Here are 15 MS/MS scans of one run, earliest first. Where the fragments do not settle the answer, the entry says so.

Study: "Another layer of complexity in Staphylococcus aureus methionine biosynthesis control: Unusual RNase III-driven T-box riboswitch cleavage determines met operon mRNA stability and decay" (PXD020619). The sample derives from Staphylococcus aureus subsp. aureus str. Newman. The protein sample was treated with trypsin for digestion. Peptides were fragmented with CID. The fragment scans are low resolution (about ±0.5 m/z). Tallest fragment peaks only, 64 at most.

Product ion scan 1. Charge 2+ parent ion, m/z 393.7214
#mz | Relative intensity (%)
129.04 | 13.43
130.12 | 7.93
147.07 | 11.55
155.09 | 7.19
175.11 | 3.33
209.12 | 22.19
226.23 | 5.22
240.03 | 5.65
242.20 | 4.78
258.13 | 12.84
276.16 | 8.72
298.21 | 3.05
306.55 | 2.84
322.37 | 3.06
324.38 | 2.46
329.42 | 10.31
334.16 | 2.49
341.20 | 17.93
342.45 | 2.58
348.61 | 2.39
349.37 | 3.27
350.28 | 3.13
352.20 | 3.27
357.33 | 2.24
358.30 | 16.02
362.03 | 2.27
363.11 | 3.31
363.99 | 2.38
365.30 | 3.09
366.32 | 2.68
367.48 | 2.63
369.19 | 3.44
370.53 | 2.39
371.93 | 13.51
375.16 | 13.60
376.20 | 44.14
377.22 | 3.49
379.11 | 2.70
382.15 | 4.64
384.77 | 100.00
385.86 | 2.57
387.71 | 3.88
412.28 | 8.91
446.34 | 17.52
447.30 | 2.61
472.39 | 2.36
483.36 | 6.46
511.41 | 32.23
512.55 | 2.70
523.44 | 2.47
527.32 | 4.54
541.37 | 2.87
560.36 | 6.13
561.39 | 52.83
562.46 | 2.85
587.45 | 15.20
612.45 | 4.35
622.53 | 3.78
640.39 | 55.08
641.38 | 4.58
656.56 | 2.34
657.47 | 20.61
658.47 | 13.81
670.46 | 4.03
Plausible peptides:
#1 (+26)-AKDAVEK, probability 75%
Identified fragments:
y1 147.07
b2-NH3 209.12
b2 226.23
y2-H2O 258.13
y2 276.16
b3 341.20
y3-NH3 358.30
y3 375.16
prec-H2O++ 384.77
b4 412.28
y4 446.34
y4 M+1 447.30
a5 483.36
b5 511.41
b5 M+1 512.55
y5 561.39
y5 M+1 562.46
b6 640.39
b6 M+1 641.38

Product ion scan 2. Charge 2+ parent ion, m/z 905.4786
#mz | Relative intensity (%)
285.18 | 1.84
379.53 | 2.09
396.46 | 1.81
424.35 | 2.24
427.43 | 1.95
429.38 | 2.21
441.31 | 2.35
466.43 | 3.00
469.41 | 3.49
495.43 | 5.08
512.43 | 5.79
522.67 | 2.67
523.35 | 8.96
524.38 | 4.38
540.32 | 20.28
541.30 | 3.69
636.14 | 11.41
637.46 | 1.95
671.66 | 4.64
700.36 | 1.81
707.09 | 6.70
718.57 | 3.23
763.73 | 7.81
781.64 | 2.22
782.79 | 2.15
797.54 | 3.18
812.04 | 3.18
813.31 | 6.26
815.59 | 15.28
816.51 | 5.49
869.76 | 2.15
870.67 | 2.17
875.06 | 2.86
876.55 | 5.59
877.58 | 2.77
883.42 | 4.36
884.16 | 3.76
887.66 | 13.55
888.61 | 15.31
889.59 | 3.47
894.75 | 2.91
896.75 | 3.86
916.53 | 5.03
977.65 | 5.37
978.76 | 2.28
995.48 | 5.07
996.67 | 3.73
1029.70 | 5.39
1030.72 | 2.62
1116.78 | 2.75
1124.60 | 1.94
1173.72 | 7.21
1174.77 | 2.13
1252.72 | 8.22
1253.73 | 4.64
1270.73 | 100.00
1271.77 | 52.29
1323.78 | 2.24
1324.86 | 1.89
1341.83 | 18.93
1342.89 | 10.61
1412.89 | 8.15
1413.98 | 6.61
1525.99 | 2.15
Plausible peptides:
#1 GQVLAAPGSITPH(cam)TEFK, probability 70%
#2 GQVLAAPGSITPHTE(cam)FK, probability 5%
Identified fragments (best match):
b3 285.18
a5 441.31
b5 469.41
a6 512.43
b6-NH3 523.35
b6 540.32
b6 M+1 541.30
y11++ 636.14
b7 637.46
y12++ 671.66
y5-H2O 700.36
y13++ 707.09
y5 718.57
b9 781.64
y6-H2O 797.54
y6 815.59
y6 M+1 816.51
b10-H2O 876.55
b10 894.75
prec-H2O++ 896.75
y7 916.53
b11-H2O 977.65
b11 995.48
b11 M+1 996.67
y8 1029.70
y8 M+1 1030.72
y9 1116.78
y10 1173.72
y10 M+1 1174.77
y11-H2O 1252.72
y11 1270.73
y11 M+1 1271.77
y12-H2O 1323.78
y12 1341.83
y12 M+1 1342.89
y13 1412.89
y13 M+1 1413.98
y14 1525.99

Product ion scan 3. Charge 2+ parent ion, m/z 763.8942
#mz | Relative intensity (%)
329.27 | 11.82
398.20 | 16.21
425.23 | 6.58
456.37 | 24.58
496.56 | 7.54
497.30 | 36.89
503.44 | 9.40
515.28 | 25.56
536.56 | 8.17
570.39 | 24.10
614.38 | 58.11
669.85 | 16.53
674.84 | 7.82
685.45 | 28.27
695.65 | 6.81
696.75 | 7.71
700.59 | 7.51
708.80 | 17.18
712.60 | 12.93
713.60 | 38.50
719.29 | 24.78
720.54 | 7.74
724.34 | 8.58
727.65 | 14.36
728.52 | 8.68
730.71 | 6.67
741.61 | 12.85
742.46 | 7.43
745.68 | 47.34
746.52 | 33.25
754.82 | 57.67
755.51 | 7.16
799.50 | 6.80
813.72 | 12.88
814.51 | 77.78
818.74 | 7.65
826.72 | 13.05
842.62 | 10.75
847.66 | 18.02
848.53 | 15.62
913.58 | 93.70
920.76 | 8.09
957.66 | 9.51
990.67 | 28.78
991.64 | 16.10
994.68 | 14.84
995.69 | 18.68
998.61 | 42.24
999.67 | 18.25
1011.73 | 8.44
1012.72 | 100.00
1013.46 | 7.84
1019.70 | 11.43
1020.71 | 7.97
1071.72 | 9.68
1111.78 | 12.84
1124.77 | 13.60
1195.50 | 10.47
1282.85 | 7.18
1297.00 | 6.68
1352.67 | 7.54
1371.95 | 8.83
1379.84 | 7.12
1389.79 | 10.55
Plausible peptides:
#1 (+26)-TNSSVVVEDNPAIR, probability 90%
Cleavages seen: 10 of 13
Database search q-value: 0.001
Taxon: Staphylococcus aureus
Order not fixed by the main ion series: N2-S3, P11-I13
Identified fragments:
b3 329.27
b4-H2O 398.20
y4 456.37
b5-H2O 497.30
b5 515.28
y5 570.39
b6 614.38
y6 685.45
y13++ 700.59
b7 713.60
prec-H2O++ 754.82
y7 814.51
b8 842.62
y8 913.58
b9 957.66
y9-H2O 994.68
y9 1012.72
b10 1071.72
y10 1111.78
b13 1352.67

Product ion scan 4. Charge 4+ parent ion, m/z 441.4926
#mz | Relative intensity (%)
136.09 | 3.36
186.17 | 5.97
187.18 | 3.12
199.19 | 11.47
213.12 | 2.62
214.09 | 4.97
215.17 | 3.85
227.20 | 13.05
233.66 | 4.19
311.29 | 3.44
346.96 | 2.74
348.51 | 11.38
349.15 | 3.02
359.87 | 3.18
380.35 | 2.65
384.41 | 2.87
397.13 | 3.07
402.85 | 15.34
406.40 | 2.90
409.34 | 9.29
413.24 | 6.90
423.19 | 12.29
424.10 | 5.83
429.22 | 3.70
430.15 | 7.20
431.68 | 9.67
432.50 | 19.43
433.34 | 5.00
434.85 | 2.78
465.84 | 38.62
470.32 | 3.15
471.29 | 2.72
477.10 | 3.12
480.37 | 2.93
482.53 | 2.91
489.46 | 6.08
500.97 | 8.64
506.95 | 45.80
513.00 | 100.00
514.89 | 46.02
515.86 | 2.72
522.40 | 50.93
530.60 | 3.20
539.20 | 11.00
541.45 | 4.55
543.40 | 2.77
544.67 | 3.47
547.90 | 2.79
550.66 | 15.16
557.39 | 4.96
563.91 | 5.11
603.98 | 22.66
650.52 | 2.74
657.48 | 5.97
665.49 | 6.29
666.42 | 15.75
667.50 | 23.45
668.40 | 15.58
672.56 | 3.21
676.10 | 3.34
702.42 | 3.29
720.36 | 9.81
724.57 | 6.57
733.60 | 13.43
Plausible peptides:
#1 ILAN(deam)GSYIIVHDYRK, probability 98%
Formula: C81H127N21O23
Cleavages seen: 9 of 14
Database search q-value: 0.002
Taxon: Staphylococcus aureus
Order not fixed by the main ion series: V10-K15
Identified fragments:
imm Y 136.09
a2 199.19
b2 227.20
y6++ 409.34
b4 413.24
y7++ 465.84
b5 470.32
y13+++ 513.00
y8++ 522.40
b6-H2O 539.20
y14+++ 550.66
b6 557.39
y9++ 603.98
b7 720.36
y12++ 733.60

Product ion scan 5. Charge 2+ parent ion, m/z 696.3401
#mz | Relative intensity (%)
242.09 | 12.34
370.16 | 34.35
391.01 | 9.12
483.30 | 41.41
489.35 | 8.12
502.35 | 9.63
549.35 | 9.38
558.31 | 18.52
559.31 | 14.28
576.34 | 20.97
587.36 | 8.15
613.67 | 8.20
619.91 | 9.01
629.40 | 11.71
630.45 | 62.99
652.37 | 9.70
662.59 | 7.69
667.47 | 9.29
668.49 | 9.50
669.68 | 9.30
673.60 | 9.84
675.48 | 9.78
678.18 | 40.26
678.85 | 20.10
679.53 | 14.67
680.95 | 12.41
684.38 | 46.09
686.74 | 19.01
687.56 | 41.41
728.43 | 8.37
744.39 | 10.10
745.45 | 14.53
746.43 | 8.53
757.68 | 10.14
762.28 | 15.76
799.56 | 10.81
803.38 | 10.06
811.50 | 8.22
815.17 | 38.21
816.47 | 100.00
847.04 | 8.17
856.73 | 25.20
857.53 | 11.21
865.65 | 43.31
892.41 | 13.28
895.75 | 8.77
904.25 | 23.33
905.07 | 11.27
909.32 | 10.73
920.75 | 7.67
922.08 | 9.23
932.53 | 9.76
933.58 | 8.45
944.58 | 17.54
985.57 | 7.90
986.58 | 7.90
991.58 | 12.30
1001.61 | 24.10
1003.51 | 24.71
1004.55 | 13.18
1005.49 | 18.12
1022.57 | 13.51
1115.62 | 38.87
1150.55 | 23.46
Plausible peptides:
#1 FENGQWFIQGR(+10), probability 99%
Formula: C58[13C]6H88N14[15N]4O17
Cleavages seen: 8 of 10
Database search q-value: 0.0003
Taxon: Staphylococcus aureus
Order not fixed by the main ion series: F1-E2, G10-R11
Identified fragments:
y2 242.09
y3 370.16
y4 483.30
b5-H2O or y9++ 558.31
b5 576.34
y5 630.45
prec-H2O++ 687.56
b6-H2O 744.39
b6 762.28
y6 816.47
b7-NH3 892.41
b7 909.32
y7 944.58
y8 1001.61
b8-NH3 1005.49
b8 1022.57
y9 1115.62
b9 1150.55

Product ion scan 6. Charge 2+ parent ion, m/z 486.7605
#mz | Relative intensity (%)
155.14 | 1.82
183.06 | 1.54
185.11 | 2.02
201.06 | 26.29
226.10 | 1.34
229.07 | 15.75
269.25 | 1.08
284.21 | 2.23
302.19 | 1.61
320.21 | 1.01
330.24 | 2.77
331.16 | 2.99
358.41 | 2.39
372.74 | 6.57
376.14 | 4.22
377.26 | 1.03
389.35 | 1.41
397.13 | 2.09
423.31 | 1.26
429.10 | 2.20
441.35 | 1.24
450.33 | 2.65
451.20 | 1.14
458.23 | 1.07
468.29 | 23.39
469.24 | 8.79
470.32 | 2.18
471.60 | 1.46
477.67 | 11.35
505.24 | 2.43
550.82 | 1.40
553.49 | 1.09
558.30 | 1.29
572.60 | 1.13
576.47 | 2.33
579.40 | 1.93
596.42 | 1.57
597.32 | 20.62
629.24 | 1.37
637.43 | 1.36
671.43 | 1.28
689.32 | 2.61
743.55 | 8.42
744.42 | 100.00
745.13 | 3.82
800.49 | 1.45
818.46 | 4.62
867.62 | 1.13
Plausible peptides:
#1 DLFEAIEK(+8), probability 99%
Formula: C38[13C]6H69N7[15N]2O15
Cleavages seen: 6 of 7
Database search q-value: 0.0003
Order not fixed by the main ion series: D1-L2
Identified fragments:
a2 201.06
b2 229.07
y2 284.21
y6++ 372.74
b3 376.14
b3 M+1 377.26
y3 397.13
y4-H2O 450.33
y4 468.29
y4 M+1 469.24
prec-H2O++ 477.67
b4 505.24
y5 597.32
b6 689.32
y6 744.42
b7 818.46

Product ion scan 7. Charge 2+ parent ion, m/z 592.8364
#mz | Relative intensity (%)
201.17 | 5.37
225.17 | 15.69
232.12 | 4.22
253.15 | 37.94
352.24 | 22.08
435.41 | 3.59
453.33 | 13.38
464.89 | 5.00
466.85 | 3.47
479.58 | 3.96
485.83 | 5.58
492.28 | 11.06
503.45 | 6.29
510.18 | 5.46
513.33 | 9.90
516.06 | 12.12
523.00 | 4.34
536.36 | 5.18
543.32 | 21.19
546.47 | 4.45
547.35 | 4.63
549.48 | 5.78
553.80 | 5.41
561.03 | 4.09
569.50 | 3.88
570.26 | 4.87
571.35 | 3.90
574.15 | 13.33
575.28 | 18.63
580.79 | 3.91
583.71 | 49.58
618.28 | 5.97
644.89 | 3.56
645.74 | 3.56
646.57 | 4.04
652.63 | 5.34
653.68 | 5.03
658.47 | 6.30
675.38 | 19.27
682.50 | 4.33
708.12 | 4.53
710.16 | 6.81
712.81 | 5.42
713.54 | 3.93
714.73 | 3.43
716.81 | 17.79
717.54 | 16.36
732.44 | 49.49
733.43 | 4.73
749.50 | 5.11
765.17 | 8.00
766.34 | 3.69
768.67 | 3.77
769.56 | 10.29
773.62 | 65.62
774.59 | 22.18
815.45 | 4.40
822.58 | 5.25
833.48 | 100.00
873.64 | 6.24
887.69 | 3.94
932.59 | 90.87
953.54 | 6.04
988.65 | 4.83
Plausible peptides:
#1 (+26)-ILVTGGDSAIGR, probability 65%
Identified fragments:
a2 225.17
y2 232.12
b2 253.15
b3 352.24
b4-H2O 435.41
b4 453.33
y10++ 466.85
b5-H2O 492.28
y5 503.45
b6-H2O 549.48
prec-H2O++ 583.71
y7-NH3 658.47
y7 675.38
b7 682.50
y8 732.44
y8 M+1 733.43
b8 769.56
y9-H2O 815.45
b9-H2O 822.58
y9 833.48
y10 932.59
b10 953.54

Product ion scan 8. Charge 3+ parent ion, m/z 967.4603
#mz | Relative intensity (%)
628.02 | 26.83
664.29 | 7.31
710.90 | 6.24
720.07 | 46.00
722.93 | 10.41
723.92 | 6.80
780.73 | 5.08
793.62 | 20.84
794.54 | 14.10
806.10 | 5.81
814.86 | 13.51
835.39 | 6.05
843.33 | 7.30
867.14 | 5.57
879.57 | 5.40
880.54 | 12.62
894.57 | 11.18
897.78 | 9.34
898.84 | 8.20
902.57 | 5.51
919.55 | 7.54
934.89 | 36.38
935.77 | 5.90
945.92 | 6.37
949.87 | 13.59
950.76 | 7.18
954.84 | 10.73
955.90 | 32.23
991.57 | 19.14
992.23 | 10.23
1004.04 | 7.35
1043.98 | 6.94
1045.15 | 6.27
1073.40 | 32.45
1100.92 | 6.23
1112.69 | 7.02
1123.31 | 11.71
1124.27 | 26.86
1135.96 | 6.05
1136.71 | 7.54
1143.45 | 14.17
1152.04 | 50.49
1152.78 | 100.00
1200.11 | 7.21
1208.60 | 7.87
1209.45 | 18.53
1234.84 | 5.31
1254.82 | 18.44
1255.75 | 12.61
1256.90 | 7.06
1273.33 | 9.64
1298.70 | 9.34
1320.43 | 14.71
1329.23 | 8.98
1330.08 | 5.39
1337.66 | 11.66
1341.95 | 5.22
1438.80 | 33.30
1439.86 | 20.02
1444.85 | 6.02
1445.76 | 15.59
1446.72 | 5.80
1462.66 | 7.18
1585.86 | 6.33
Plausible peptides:
#1 QPTPDKAEDN(deam)AFFPSPYSLSQYTAPK, probability 50%
#2 Q(deam)PTPDKAEDNAFFPSPYSLSQYTAPK, probability 20%
Identified fragments (best match):
y11++ 628.02
y13++ 720.07
b13-H2O++ 722.93
b14++ 780.73
y14++ 793.62
y15++ 867.14
y16++ 902.57
b21-H2O++ 1152.78
y11 1254.82
y11 M+1 1255.75
b12-NH3 1298.70
b24-H2O++ 1320.43
b24++ or y24-H2O++ 1329.23
y12 1341.95
y13 1438.80
y13 M+1 1439.86
b13-NH3 1445.76
b13-NH3 M+1 1446.72
b13 1462.66
y14 1585.86

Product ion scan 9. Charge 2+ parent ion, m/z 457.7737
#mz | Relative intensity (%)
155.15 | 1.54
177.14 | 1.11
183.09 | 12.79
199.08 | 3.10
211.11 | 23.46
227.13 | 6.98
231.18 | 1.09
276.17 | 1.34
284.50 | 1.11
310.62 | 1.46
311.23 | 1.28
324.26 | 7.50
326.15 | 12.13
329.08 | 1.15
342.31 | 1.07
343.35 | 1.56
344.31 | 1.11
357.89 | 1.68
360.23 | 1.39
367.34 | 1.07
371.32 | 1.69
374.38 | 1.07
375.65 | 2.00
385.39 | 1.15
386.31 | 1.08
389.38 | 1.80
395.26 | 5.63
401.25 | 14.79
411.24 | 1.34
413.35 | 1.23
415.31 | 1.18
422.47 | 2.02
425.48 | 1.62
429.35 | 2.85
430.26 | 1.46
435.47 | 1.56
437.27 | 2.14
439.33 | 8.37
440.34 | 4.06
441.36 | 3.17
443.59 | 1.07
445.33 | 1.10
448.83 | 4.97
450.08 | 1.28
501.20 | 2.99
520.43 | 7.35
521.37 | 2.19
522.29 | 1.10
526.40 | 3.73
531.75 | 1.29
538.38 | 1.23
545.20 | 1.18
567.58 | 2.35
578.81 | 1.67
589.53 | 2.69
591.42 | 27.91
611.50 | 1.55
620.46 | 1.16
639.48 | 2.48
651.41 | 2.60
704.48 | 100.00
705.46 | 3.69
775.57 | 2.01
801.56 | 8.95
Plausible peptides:
#1 (+26)-IALAMIEK, probability 65%
Identified fragments:
a2 183.09
b2 211.11
b3 324.26
b4 395.26
prec-H2O++ 448.83
y4 520.43
y4 M+1 521.37
b5 526.40
y5 591.42
b6 639.48
y6 704.48
y6 M+1 705.46
y7 775.57

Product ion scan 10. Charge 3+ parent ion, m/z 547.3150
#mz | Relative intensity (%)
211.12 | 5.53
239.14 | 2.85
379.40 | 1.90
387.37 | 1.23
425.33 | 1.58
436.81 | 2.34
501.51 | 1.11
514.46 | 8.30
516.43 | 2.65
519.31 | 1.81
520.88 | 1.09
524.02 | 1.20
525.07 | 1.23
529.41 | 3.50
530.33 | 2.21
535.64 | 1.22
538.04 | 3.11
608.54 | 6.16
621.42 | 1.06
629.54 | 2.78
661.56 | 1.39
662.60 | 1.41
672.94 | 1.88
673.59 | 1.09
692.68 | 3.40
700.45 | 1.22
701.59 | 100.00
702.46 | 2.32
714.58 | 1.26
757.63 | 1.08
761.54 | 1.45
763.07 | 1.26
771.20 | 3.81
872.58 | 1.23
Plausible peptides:
#1 (+26)-VLGEITEDKLEIVR, probability 80%
Identified fragments:
b2 239.14
y7++ 436.81
y4 516.43
y10++ 608.54
y5 629.54
y12-H2O++ 692.68
y12++ 701.59
y7 872.58

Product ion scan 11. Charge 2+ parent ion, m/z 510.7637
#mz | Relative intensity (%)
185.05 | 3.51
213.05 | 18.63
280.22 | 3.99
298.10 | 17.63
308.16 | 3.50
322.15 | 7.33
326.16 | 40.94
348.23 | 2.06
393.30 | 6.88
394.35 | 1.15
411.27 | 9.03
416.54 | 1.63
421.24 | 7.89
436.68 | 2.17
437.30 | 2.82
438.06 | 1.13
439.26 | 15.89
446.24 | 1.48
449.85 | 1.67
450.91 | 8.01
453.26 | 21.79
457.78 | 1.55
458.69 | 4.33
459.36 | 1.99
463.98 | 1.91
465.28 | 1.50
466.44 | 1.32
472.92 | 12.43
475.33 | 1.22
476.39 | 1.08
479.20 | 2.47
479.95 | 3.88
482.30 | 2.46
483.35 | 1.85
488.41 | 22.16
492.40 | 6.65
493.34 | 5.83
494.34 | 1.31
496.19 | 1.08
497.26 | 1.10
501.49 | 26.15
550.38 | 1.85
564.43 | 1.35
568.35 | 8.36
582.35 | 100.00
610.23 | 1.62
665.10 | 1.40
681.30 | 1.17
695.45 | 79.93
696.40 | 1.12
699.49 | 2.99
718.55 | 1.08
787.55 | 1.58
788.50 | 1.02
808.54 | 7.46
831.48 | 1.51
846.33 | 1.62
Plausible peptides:
#1 (+26)-EGLIEMFR, probability 85%
Cleavages seen: 5 of 7
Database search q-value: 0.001
Taxon: Staphylococcus aureus
Order not fixed by the main ion series: E1-G2, F7-R8
Identified fragments:
a2 185.05
b2 213.05
a3 298.10
b3-H2O 308.16
y2 322.15
b3 326.16
y5++ 348.23
a4 411.27
b4-H2O 421.24
b4 439.26
y3 453.26
b5 568.35
y4 582.35
y5 695.45
y5 M+1 696.40
b6 699.49
y6 808.54

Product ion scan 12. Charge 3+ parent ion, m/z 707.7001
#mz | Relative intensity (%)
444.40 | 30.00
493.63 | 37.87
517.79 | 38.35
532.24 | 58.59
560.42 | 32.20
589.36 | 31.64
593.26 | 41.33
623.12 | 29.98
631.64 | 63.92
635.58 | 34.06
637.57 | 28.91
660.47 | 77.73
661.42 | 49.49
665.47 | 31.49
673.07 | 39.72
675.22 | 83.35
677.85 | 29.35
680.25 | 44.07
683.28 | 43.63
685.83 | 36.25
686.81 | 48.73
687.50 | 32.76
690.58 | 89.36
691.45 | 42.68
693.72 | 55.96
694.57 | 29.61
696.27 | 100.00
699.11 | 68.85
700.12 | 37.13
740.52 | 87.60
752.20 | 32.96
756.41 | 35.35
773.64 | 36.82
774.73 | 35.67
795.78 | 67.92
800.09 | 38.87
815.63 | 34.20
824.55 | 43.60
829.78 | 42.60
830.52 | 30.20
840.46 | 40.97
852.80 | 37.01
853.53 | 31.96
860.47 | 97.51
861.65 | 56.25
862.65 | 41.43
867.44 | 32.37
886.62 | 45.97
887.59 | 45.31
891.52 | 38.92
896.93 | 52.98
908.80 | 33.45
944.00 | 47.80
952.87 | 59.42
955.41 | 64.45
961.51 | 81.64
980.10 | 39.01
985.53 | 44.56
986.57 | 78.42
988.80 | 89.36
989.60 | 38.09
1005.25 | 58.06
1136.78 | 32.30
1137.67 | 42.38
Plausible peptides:
#1 (cam)-KEAGSAVDAVFESIQNSLAK, probability 35%
#2 K(cam)EAGSAVDAVFESIQNSLAK, probability 20%
#3 KE(cam)AGSAVDAVFESIQNSLAK, probability 10%
#4 KEAGSAVD(cam)AVFESIQNSLAK, probability 10%
Identified fragments (best match):
y5 532.24
b12++ 631.64
y6 660.47
y7 773.64
y8 860.47
y8 M+1 861.65
b10 985.53

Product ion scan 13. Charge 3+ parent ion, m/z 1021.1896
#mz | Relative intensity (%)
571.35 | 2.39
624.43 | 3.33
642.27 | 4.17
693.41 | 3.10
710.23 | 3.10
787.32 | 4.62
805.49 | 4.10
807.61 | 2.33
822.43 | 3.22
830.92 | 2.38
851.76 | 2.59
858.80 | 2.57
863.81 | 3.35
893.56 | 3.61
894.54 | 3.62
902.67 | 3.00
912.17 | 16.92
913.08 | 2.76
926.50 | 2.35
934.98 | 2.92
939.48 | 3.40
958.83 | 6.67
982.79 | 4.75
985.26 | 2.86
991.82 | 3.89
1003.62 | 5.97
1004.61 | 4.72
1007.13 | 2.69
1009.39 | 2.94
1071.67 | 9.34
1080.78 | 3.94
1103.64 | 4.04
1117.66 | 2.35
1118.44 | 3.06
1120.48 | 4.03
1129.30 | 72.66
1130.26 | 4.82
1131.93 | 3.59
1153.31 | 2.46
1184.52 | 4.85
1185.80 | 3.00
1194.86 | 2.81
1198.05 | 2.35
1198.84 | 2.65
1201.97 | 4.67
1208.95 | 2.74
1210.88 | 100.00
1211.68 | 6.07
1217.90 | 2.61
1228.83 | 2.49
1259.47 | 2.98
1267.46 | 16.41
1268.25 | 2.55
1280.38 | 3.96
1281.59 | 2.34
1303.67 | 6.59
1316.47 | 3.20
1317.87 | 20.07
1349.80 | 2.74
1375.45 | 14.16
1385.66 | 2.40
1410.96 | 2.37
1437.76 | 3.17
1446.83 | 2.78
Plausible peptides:
#1 VAAADTIYPFTQAENVWLPNKN(deam)DIIEK, probability 40%
#2 VAAADTIYPFTQAENVWLPN(deam)KNDIIEK, probability 40%
Identified fragments (best match):
b7 642.27
b8 805.49
y17++ 1007.13
y9 1071.67
y19++ 1129.30
y10 1184.52
y20++ 1210.88
y21++ 1267.46
y22++ 1317.87
b13 1349.80
y23++ 1375.45

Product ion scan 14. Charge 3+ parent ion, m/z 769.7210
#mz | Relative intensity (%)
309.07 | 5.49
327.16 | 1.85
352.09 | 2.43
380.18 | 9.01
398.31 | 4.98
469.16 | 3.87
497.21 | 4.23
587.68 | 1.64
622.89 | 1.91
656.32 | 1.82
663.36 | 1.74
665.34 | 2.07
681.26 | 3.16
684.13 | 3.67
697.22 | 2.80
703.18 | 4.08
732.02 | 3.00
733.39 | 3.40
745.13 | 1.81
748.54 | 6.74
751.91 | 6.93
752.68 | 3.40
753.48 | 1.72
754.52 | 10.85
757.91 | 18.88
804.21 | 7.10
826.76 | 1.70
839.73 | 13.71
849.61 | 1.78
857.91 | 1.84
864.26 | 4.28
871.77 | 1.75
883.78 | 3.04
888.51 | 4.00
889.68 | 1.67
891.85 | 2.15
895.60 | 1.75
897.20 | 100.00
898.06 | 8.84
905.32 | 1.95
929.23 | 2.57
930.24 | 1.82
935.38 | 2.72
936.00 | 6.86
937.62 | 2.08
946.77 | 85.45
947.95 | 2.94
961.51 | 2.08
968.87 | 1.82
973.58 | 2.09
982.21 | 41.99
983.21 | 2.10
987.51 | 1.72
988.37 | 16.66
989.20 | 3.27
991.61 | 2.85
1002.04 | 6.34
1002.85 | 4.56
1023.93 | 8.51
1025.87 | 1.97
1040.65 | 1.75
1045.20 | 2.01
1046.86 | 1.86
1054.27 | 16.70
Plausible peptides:
#1 EAGSAVDAVFE(cam)SIQNSLAKGEK, probability 55%
#2 EAGSAVDAVFESIQNSLAK(cam)GEK, probability 10%
Identified fragments (best match):
y13++ 754.52
y14++ 804.21
y15++ 839.73
y16++ 897.20
y17++ 946.77
y18++ 982.21
b19++ 988.37
y20++ 1054.27

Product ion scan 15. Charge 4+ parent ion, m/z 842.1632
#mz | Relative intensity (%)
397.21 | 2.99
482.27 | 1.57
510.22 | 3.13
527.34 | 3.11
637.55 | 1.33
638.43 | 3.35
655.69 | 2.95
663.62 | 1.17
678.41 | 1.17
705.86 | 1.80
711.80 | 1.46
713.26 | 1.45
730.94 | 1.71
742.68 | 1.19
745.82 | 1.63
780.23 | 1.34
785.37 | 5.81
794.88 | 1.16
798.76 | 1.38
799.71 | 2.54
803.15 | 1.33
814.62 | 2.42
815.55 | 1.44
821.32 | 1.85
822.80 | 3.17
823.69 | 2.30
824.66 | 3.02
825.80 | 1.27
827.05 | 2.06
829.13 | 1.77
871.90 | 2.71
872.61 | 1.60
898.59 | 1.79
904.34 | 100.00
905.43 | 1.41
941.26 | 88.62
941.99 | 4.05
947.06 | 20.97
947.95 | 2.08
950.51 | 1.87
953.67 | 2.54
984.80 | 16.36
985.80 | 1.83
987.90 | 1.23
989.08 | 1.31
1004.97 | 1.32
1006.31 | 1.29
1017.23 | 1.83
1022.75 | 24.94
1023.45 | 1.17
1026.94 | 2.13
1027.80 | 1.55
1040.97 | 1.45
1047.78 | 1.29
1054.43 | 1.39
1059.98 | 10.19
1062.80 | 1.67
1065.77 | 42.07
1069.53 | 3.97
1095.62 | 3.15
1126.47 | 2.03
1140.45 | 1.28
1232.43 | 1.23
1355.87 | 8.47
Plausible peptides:
#1 GIENIQPFLYHFYDMSVGIC(cam)HNGNLINAK with an M+1 precursor, probability 98%
Formula: C152H226N40O43S2
Cleavages seen: 11 of 28
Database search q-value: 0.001
Taxon: Staphylococcus aureus
Order not fixed by the main ion series: G1-I2, P7-F8, Y13-D14, M15-K29
Identified fragments:
b4-NH3 397.21
b5-NH3 510.22
b5 527.34
b6-NH3 638.43
y20+++ 785.37
y15++ 814.62
y21+++ 822.80
y23+++ 904.34
y24+++ 947.06
y17++ 953.67
y25+++ 984.80
y26+++ 1022.75
y18++ 1026.94
y27-NH3+++ or y27-H2O+++ 1059.98
y27+++ 1065.77
y19++ 1095.62
y23++ 1355.87